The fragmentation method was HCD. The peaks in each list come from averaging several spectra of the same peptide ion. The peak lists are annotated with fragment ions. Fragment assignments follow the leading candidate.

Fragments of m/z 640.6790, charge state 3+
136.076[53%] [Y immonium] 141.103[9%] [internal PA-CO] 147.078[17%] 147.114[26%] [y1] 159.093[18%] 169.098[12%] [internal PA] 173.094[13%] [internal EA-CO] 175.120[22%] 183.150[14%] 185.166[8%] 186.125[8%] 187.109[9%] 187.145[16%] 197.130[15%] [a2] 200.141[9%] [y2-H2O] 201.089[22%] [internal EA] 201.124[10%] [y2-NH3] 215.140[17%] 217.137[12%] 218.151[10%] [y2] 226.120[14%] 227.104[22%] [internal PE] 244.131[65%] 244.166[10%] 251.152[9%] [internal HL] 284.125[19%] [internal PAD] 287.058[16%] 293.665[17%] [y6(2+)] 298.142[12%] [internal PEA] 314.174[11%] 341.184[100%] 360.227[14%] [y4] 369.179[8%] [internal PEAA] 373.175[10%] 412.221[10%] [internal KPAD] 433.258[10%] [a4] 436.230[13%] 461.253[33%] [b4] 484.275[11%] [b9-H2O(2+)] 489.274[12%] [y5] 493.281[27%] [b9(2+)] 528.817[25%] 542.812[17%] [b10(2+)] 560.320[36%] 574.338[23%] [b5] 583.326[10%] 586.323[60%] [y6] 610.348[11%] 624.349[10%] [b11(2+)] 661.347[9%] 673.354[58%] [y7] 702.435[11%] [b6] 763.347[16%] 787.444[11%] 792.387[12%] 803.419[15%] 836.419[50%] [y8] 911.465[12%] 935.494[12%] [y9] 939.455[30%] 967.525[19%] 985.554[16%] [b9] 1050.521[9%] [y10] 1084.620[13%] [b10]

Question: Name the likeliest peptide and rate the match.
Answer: Q(-17.03)LVHLKPADVYSPEAAAK
Chance of being right: 99%

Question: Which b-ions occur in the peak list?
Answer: b4, b5, b6, b9, b10 and b11.

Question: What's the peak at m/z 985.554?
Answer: m/z 985.554 is identified as b9, representing the first 9 residues (QLVHLKPAD), charge 1+.

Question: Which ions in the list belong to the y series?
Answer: y1, y2, y4, y5, y6, y7, y8, y9 and y10.